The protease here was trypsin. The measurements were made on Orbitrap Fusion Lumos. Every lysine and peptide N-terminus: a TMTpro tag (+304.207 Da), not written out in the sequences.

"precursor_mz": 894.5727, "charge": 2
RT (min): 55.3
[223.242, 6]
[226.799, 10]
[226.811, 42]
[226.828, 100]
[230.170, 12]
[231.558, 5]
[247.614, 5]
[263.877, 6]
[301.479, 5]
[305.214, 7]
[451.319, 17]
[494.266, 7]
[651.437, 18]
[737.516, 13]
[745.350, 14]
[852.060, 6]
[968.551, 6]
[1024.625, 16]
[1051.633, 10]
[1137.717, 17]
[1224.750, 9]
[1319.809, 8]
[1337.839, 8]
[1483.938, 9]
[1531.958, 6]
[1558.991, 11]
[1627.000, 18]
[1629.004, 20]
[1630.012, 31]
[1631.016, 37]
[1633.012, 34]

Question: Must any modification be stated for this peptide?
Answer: Nope.

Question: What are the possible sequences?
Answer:
  KASEISIK [98%]

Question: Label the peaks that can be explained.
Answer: 451.319 (y1) | 651.437 (y3) | 1051.633 (y7) | 737.516 (b1) | 1024.625 (b4) | 1137.717 (b5) | 1224.750 (b6) | 1337.839 (b7) | 1319.809 (b7-H2O) | 305.214 (intact tag)

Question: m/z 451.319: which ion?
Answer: mz=451.319; ion=y1; description=the last residue (K), charge 1+

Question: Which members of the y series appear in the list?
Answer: y1, y3 and y7.